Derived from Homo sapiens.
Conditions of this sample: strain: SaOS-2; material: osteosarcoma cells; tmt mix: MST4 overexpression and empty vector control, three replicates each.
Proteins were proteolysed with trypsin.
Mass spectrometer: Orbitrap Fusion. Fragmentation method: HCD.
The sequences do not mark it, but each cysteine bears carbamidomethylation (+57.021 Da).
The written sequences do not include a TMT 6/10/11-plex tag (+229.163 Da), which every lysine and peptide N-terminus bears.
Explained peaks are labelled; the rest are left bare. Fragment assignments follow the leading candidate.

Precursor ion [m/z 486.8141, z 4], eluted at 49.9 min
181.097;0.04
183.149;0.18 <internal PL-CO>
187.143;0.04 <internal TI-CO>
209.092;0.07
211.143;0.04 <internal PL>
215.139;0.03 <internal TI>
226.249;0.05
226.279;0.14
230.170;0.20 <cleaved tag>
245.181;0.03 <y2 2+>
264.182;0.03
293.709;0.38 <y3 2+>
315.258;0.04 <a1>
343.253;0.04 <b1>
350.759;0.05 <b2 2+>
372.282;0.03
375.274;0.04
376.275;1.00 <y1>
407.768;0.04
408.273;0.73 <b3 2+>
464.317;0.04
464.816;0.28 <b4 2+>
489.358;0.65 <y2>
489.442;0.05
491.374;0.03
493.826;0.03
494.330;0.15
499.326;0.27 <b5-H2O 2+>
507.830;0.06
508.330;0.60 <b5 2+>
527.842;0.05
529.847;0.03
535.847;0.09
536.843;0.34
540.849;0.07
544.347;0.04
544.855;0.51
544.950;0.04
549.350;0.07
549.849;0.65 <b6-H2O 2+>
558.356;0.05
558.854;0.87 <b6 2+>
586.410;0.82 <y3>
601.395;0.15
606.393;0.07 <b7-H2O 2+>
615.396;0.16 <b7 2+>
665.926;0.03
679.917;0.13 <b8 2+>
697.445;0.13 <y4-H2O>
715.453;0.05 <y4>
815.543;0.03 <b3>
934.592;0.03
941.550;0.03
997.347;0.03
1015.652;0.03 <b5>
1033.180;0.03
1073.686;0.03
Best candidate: IKDLSTIEPLK
Confidence: fair
Close rivals: LKDISTLEPLK [speculative]
Leucine and isoleucine cannot be told apart here.
Neutral mass: 1943.227 Da